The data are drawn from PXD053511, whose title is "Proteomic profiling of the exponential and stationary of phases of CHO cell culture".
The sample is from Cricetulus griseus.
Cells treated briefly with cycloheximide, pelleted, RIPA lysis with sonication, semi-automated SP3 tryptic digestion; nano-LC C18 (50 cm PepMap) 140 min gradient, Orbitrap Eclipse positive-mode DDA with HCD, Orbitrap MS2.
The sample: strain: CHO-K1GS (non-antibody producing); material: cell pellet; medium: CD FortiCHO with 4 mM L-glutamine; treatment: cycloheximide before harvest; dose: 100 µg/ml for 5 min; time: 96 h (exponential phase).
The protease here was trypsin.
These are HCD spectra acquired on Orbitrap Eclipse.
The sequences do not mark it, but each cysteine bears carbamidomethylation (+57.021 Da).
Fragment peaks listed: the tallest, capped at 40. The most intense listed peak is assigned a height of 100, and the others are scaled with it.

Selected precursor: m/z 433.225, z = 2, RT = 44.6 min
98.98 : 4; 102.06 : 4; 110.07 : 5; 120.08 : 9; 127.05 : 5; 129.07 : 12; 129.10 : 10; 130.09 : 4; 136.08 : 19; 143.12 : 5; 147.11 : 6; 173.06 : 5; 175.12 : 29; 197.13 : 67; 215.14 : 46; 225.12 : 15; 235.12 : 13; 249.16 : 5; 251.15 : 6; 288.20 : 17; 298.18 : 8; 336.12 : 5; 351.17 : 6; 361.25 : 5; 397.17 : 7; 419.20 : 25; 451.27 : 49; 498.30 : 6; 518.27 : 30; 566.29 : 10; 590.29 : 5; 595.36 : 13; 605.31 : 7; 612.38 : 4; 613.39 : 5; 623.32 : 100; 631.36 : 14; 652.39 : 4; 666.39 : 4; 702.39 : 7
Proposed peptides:
#1 EIGDYIR | 99%
Mods: none
Elemental formula: C38H60N10O13
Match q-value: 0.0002
Neutral mass: 864.435 Da
Assignments:
  102.06 a1+
  136.08 immonium Y
  173.06 internal GD
  175.12 y1+
  215.14 a2+
  225.12 b2-H2O+
  288.20 y2+
  336.12 internal GDY
  397.17 b4-H2O+
  451.27 y3+
  566.29 y4+
  605.31 y5-H2O+
  623.32 y5+
Probably co-isolated: RFDVLAPHLTK (3+, m/z 432.92): y1+ 147.11, y3+ 361.25, b3+ 419.20, y4+ 498.30, b4+ 518.27, y5+ 595.36, b5+ 631.36, y6+ 666.39, b6+ 702.39